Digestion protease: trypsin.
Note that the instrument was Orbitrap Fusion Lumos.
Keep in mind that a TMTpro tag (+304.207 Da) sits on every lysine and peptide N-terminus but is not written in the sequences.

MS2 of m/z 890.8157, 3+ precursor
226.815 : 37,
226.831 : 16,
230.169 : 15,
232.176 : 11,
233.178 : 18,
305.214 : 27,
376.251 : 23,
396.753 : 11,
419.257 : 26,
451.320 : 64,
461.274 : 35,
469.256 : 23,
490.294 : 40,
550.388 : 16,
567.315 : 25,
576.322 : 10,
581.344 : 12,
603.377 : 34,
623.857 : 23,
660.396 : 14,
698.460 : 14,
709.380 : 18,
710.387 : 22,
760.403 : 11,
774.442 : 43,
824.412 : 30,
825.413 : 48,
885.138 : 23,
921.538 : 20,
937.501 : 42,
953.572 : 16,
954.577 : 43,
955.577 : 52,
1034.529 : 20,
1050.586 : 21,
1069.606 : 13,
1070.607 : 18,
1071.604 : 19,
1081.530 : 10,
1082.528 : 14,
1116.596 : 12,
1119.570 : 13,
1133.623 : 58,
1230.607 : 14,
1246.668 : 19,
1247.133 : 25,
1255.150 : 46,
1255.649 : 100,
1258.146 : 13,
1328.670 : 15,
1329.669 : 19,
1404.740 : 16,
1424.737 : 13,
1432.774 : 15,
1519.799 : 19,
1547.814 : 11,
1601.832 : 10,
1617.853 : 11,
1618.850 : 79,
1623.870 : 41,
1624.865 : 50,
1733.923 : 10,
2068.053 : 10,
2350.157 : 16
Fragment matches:
y1 +K: 451.320
y4(2+) +NAR: 396.753
y5 +E: 921.538
y5(2+): 461.274
y7 +PD: 1133.623
y7(2+): 567.315
y8(2+) +L: 623.857
y10 +GE: 1432.774
y11 +S: 1519.799
y11(2+): 760.403
y13 +IT: 1733.923
y16 +GNY: 2068.053
y16(2+): 1034.529
b1 +N: 419.257
b2 +A: 490.294
b3 +I: 603.377
b4 +G: 660.396
b5 +N: 774.442
b6 +Y: 937.501
b7 +I: 1050.586
b11: 1424.737
y7-17: 1116.596
b13-17: 1617.853
parent-17(3+): 885.138
cleaved tag: 305.214
Peptide: NAIGNYITSGELPDENARK
Match probability: 99%
Calculated monoisotopic mass: 2669.4270 Da
Precursor mass error: -0.6 ppm
Explained intensity: 39%
Cleavages seen: 14 of 18
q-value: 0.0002
Observed mass: 2669.425 Da
Stretches of unproven order: G10-E11, P13-D14, N16-R18